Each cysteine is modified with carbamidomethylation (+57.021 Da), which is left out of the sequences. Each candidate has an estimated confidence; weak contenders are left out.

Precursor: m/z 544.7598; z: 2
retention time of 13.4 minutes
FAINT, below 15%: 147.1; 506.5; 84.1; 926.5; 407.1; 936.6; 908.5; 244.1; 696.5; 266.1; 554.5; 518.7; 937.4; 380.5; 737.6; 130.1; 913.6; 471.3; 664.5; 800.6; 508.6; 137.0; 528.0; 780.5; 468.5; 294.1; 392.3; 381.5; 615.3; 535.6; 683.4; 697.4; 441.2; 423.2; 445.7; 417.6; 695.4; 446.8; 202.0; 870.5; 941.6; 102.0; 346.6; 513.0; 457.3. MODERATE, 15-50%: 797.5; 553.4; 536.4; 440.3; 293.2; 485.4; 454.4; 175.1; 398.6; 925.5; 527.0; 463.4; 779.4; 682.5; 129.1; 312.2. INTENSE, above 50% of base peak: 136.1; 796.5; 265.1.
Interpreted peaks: y1 175.1, y2 312.2, y3 440.3, y4 553.4, y5 682.5, y6 796.5, y7 925.5, y7++ 463.4, b2 293.2, b3 407.1, y3-NH3 423.2, y5-H2O 664.5, y6-NH3 779.4, y7-NH3 908.5, y7-H2O++ 454.4, a2 265.1, y3 isotope 441.2, y4 isotope 554.5, y5 isotope 683.4, y6-NH3 isotope 780.5, y6 isotope 797.5, y7 isotope 926.5
Proposed peptides:
1. YENELQHR	confident
Modifications: none
Calculated mass: 1087.5047 Da
Error: +0.3 ppm
Bonds covered: 7 of 7
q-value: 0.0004
Observed mass: 1087.505 Da

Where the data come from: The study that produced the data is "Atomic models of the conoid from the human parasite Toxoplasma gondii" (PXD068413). Biological source: Toxoplasma gondii. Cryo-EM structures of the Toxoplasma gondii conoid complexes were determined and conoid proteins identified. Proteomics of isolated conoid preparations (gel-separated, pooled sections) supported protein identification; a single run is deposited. Digestion protease: trypsin. Source instrument: Orbitrap Eclipse. Fragments were measured at unit resolution, so match them within 0.5 m/z.